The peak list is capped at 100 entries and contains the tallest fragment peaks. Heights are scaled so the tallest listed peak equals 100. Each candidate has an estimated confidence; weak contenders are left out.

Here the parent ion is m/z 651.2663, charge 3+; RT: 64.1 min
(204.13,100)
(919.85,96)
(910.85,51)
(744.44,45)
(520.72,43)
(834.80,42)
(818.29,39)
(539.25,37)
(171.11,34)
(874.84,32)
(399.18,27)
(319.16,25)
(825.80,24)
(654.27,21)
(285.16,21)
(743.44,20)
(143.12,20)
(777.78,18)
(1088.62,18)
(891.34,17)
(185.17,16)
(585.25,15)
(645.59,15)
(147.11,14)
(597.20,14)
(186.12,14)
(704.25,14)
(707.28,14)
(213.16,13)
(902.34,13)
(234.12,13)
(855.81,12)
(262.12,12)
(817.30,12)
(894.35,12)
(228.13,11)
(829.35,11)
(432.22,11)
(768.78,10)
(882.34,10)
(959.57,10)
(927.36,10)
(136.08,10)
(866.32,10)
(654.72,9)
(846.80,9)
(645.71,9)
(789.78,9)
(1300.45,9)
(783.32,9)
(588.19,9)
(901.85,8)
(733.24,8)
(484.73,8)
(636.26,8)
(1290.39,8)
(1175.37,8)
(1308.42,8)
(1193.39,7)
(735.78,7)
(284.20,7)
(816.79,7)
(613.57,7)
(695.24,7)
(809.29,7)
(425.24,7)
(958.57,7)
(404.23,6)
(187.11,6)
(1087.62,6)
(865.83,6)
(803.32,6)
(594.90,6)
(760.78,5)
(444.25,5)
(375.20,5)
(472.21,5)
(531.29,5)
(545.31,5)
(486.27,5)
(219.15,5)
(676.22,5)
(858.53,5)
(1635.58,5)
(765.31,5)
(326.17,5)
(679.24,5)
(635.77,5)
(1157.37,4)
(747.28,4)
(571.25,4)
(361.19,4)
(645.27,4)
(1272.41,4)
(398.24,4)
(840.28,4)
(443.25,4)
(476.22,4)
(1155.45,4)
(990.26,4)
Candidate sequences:
1. IGLNFVDAGDEEDGYDGK + a calcium ion in place of two protons (+37.947 Da) (site open), probability 90%
From protein: Outer membrane porin (Pden_2763, A1B5Q3)
Location: 286-303
Taxon: Paracoccus denitrificans
Ions assigned: 136.08 Y immonium | 143.12 a2 | 147.11 y1 | 171.11 b2 | 186.12 y2-H2O | 187.11 y2-NH3 | 204.13 y2 | 228.13 LN internal | 234.12 NF-CO internal | 262.12 NF internal | 284.20 b3 | 285.16 GLN internal | 319.16 y3 | 361.19 NFV internal | 375.20 LNF internal | 398.24 b4 | 432.22 GLNF internal | 476.22 NFVD internal | 539.25 y5 | 545.31 b5 | 588.19 y11-H2O++ | 597.20 y11++ | 613.57 y17+++ | 636.26 y6-H2O | 645.27 p-H2O+++ | 645.59 p-NH3+++ | 645.71 y12-H2O++ | 654.27 y6 | 654.72 y12++ | 695.24 y13-H2O++ | 704.25 y13++ | 765.31 y7-H2O | 768.78 y14-H2O++ | 777.78 y14++ | 783.32 y7 | 825.80 y15-H2O++ | 834.80 y15++ | 882.34 y16-H2O++ | 891.34 y16++ | 894.35 y8-H2O | 910.85 y17-H2O++ | 919.85 y17++ | 1175.37 y11-H2O | 1193.39 y11 | 1308.42 y12

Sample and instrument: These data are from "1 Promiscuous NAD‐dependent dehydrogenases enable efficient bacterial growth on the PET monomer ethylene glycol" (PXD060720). The sample was sourced from Paracoccus denitrificans SD1. Recorded for this sample: material: cells. Proteins were cut into peptides with trypsin. Instrument: Orbitrap Exploris 480, HCD.